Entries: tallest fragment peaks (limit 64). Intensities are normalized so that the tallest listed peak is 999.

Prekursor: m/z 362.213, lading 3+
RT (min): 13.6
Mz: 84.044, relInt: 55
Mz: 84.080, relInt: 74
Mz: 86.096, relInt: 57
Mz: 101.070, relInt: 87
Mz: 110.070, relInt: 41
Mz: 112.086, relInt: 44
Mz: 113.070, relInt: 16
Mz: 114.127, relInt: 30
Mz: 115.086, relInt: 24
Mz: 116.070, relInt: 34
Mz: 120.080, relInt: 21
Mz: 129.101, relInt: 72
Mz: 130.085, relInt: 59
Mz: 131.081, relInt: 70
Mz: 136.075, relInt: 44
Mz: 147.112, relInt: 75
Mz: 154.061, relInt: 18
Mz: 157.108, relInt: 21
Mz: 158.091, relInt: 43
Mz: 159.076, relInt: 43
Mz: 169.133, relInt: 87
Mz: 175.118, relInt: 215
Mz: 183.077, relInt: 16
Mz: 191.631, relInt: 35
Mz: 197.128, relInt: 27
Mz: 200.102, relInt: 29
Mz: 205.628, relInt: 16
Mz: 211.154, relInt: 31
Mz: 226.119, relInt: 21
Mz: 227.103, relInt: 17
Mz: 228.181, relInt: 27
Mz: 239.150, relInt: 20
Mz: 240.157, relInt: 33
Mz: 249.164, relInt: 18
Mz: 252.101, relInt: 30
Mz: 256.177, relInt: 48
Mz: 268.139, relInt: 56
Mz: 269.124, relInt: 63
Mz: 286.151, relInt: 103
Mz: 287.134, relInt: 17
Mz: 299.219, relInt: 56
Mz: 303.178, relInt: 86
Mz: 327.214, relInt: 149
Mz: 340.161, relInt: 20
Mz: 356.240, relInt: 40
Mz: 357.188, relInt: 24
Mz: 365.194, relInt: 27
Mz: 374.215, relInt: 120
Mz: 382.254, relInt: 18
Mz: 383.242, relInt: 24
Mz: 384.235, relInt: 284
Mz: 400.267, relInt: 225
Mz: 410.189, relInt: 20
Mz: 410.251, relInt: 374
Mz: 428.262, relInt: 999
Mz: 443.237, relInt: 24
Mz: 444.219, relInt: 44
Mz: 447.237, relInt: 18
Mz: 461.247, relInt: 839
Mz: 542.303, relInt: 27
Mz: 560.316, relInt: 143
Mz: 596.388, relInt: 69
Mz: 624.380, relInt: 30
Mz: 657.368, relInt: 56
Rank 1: RVATPVSAQR (near certain, 99%)
PTMs: none
Calculated monoisotopic mass: 1083.6149 Da
Matched intensity: 77%
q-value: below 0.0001
Source protein: Uncharacterized protein (TGME49_263320, A0A125YZ15)
Residues: 157-166
Species: Toxoplasma gondii
Residues whose order the peaks leave open: R1-V2
Interpreted peaks:
428.262	b4
461.247	y4
410.251	b4-18
400.267	a4
175.118	y1
327.214	b3
560.316	y5
374.215	y3
286.151	y2-17
101.070	imm(Q)
169.133	int. PV-28
303.178	y2
131.081	int. SA-28
596.388	a6
269.124	int. SAQ-18
657.368	y6
299.219	a3
84.044	imm(Q-17)
256.177	b2
444.219	y4-17
112.086	imm(R-17)
159.076	int. SA
158.091	y1-17
624.380	b6
200.102	int. AQ
228.181	a2
542.303	y5-18
197.128	int. PV
443.237	y4-18
357.188	y3-17
120.080	b2-17^2
157.108	y1-18
239.150	b2-17
287.134	int. SAQ
205.628	b4-18^2

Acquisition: Source organism: Toxoplasma gondii ME49. Sample conditions: strain: ME49; extract: in-gel tryptic digest. Protein digestion was performed with trypsin. Spectrometer: Orbitrap Eclipse.